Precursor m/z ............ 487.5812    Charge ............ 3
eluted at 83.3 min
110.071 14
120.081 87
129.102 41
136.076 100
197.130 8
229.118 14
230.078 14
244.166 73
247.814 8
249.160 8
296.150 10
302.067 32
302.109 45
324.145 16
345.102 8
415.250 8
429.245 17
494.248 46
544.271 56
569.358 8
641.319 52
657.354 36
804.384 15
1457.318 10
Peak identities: y2 at 244.166 | y4 at 429.245 | y5 at 544.271 | y6 at 657.354 | b2 at 324.145 | b4 at 494.248 | b5 at 641.319 | b6 at 804.384 | y1-H2O at 129.102 | a2 at 296.150 | int(ID) at 229.118 | imm. H at 110.071 | imm. F at 120.081 | imm. Y at 136.076
Candidates, best first:
1. HWGIFYIDGQPK (99%)
Calculated mass: 1459.7248 Da
Error: -2.1 ppm
Bond coverage: 7 of 11
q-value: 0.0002

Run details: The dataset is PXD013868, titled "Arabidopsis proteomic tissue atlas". The sample analysed here came from Arabidopsis thaliana. Sample details: strain: Columbia-0; genotype: wild type. Peptides were generated by digestion with trypsin. Setup: Q Exactive HF, HCD.